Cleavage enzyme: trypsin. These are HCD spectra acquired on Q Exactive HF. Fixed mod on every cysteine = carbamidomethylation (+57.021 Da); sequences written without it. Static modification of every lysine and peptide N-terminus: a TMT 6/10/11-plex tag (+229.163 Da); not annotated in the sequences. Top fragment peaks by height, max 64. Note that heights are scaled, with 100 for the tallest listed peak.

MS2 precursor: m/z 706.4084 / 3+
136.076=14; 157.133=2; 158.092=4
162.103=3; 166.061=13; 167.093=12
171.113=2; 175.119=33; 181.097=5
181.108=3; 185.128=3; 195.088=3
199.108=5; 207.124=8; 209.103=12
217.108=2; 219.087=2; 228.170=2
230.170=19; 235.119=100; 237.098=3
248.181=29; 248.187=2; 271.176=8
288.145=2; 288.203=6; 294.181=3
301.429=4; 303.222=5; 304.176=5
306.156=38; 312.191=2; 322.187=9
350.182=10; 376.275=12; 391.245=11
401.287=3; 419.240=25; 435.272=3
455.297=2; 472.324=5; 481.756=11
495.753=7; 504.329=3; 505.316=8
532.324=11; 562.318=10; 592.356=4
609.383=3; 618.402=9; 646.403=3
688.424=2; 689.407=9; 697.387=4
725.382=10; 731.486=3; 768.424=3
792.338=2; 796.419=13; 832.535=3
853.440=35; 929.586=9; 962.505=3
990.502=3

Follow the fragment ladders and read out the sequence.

With m/z 706.4084 and charge 3+, the precursor has a neutral mass of 2116.203 Da.

The y series goes from the C-terminus, and its starting value is water plus a proton (19.018):
y1 376.275: +357.257 = K(+229.16)
y2 505.316: +129.041 = E
y3 618.402: +113.086 = L/I
y4 731.486: +113.084 = L/I
y5 832.535: +101.049 = T
y6 929.586: +97.051 = P
The whole peptide (MH+) lies 1187.62 above the last y ion, matching a gap, not read here

b ladder, starting at 1.007 for a proton, read from the N-terminus:
b 562.318: +561.311 = a gap, not read here
b 725.382: +163.064 = Y
b 796.419: +71.037 = A
b 853.440: +57.021 = G
b 990.502: +137.062 = H

Given the precursor mass, the b ion at 990.502 and the y ion at 929.586 break bonds that are 198.13 apart: perhaps V + V

Reading, N- to C-terminus: <gap 561.311>YAGH<gap 198.13>PTLLEK (unresolved stretches are given as masses). Leu and Ile weigh the same, so both are written L.

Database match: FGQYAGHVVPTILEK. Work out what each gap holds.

- [+229.1629]-FGQ: calculated 561.311, observed 561.311
- VV: calculated 198.137, observed 198.13
Peptide mass: 2116.209 Da (calculated).

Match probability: 99%
Fragment ions:
immonium Y: 136.076
cleaved tag: 230.170
internal PTI-H2O: 294.181
internal PTI: 312.191
y1: 376.275
b7++: 495.753
y2: 505.316
b3: 562.318
y3: 618.402
a4: 697.387
b4: 725.382
y4: 731.486
a5: 768.424
b5: 796.419
y5: 832.535
b6: 853.440
y6: 929.586
a7: 962.505
b7: 990.502